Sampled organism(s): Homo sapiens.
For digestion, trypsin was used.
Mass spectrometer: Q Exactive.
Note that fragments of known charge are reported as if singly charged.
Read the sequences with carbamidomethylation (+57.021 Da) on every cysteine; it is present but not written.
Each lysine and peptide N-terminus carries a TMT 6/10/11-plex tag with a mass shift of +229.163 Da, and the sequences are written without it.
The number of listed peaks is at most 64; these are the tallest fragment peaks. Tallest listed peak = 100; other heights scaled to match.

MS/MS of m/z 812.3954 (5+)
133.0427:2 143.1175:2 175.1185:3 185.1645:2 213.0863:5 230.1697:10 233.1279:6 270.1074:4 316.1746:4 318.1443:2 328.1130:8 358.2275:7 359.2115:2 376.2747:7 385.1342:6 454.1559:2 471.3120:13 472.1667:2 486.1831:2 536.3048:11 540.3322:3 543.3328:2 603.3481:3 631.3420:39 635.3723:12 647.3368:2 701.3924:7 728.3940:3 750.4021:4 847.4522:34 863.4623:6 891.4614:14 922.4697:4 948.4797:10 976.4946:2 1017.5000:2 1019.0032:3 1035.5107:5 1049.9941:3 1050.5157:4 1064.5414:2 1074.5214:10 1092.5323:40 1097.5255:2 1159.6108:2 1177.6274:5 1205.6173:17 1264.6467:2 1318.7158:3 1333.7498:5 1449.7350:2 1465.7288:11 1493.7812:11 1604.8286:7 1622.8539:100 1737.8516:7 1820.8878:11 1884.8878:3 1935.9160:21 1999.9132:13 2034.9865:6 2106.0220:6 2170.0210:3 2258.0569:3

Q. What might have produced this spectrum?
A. QICPYGSGIIVGPDDSAVDM(ox)DECKEPDVCK - 0.99

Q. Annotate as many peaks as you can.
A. 133.0427 C(cam) immonium | 213.0863 int PD | 230.1697 tag ion | 270.1074 int GPD | 318.1443 int PYG | 328.1130 int PDD | 358.2275 b1 | 376.2747 y1 | 385.1342 int GPDD | 471.3120 b2 | 486.1831 int PDDSA | 536.3048 y2 | 603.3481 a3 | 631.3420 b3 | 635.3723 y3 | 647.3368 int ECK | 728.3940 b4 | 750.4021 y4 | 847.4522 y5 | 863.4623 a5 | 891.4614 b5 | 948.4797 b6 | 976.4946 y6 | 1017.5000 b7-18 | 1035.5107 b7 | 1049.9941 y13^2+ | 1064.5414 a8 | 1074.5214 b8-18 | 1092.5323 b8 | 1177.6274 a9 | 1205.6173 b9 | 1333.7498 y7 | 1493.7812 y8 | 1737.8516 y10 | 1820.8878 y11-64 | 1884.8878 y11 | 1935.9160 y12-64 | 1999.9132 y12 | 2034.9865 y13-64 | 2106.0220 y14-64 | 2170.0210 y14

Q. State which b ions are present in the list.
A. b1, b2, b3, b4, b5, b6, b7, b8 and b9.